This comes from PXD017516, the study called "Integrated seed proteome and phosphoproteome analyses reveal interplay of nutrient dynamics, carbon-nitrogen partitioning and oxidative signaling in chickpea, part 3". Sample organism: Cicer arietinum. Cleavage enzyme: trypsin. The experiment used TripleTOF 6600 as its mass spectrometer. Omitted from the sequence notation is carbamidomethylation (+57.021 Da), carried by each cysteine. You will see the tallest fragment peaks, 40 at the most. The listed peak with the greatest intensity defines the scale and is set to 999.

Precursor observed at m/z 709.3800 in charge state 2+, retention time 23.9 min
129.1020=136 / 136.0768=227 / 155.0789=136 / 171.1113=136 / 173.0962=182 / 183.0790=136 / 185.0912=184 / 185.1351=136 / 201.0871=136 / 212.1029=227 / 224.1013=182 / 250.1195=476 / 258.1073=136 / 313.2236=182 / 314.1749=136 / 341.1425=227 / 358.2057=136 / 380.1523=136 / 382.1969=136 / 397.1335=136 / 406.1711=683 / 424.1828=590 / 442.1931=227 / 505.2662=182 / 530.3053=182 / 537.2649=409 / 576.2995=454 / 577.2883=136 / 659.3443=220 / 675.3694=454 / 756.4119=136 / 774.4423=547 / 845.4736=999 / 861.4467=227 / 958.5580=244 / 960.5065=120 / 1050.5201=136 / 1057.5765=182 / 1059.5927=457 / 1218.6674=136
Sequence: EAGTTIAVVAEQTK, probability 0.99
Formula: C60H104N16O23 | Calculated monoisotopic mass: 1416.7460 Da | Error: -0.4 ppm | Explained intensity: 47% | Cleavages seen: 9 of 13 | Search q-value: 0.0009 | Protein: Triosephosphate isomerase, cytosolic (LOC101508592, A0A1S2XBZ0) | Measured neutral mass: 1416.745 Da | Order not shown by the fragments: E1-A2, E11-K14
Fragment assignments: 129.1020 = y1-18, 171.1113 = int(AV), 183.0790 = b2-18, 201.0871 = b2, 258.1073 = b3, 341.1425 = b4-18, 358.2057 = y3-18, 442.1931 = b5-18, 505.2662 = y4, 530.3053 = y10(2+), 576.2995 = y5, 675.3694 = y6, 774.4423 = y7, 845.4736 = y8, 958.5580 = y9, 1059.5927 = y10